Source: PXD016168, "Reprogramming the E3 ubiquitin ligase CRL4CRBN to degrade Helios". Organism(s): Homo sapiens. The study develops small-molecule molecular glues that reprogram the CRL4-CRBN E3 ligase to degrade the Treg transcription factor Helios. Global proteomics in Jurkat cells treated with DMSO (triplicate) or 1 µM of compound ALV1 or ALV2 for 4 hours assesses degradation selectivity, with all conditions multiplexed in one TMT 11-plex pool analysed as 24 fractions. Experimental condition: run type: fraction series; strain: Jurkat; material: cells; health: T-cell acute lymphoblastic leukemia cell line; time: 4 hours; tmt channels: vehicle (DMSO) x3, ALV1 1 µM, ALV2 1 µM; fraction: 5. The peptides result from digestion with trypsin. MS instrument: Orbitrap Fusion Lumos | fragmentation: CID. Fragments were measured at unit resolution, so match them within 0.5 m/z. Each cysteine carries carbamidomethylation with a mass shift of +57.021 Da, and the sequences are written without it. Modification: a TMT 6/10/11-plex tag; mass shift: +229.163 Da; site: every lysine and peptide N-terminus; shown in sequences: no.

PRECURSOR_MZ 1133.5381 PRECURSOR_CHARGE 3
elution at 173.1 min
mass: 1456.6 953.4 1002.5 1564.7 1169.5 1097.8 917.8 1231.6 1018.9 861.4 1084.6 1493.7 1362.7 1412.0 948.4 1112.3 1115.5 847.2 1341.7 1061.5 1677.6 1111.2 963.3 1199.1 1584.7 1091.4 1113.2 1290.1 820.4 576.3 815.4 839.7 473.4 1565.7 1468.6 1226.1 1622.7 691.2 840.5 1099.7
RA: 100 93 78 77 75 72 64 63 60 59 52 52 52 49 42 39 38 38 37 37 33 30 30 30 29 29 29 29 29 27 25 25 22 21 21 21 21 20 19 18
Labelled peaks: [(473.4, "b3"), (576.3, "y4"), (691.2, "y5"), (820.4, "y6"), (839.7, "y14^2+"), (861.4, "b14^2+"), (917.8, "b15^2+"), (948.4, "y7"), (953.4, "b16^2+"), (1002.5, "b8"), (1018.9, "b17^2+"), (1061.5, "y8"), (1084.6, "b18^2+"), (1099.7, "b9"), (1115.5, "y9-NH3"), (1169.5, "b20^2+"), (1199.1, "y20^2+"), (1226.1, "b21^2+"), (1231.6, "y10"), (1290.1, "b22^2+"), (1341.7, "b11"), (1362.7, "y11"), (1412.0, "b24^2+"), (1456.6, "b12"), (1468.6, "b25^2+"), (1493.7, "y12"), (1564.7, "y13"), (1565.7, "y13 isotope"), (1584.7, "b13"), (1677.6, "y14")]
Call: GEGESANQPEIDQHLAMMVALQEDIQCR
Certainty: confident, 99%
Other candidates: none close
Modifications: only the fixed ones | Theoretical neutral mass: 3397.5904 Da | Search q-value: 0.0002 | Protein's organism: Homo sapiens | Order not fixed by the main ion series: G1-G3, E4-Q8, E10-I11, V19-A20, Q26-R28